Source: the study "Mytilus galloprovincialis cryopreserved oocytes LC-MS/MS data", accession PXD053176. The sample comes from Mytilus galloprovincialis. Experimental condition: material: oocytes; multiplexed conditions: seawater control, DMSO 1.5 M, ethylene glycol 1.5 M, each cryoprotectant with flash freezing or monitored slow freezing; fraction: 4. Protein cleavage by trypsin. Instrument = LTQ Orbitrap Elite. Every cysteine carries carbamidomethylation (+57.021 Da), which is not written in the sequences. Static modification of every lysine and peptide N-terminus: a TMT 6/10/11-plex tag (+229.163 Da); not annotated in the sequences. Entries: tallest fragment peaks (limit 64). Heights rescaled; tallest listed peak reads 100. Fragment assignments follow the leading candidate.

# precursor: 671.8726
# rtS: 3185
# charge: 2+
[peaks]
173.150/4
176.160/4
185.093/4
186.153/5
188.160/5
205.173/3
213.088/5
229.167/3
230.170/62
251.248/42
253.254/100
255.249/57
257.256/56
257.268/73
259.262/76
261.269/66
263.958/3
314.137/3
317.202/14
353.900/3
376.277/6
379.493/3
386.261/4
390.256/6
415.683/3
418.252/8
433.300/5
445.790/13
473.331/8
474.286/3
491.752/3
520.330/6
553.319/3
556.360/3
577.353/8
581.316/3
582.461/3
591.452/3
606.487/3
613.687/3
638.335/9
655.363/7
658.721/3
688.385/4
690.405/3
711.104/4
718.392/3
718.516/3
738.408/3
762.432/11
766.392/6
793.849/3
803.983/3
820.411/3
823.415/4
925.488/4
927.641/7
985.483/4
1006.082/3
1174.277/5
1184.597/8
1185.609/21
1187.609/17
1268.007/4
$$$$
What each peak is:
376.277 → y1 +K
433.300 → y2 +G
520.330 → y3 +S
577.353 → y4 +G
762.432 → y6 +GQ
925.488 → y7 +Y
317.202 → b1 +S
418.252 → b2 +T
581.316 → b3 +Y
638.335 → b4 +G
766.392 → b5 +Q
823.415 → b6 +G
688.385 → y5-NH3
390.256 → a2
553.319 → a3
230.170 → cleaved tag
Sequences that fit:
  STYGQGSGK - 0.90
Share of listed intensity explained: 20% | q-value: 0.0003 | Species: Mytilus galloprovincialis | Order not shown by the fragments: none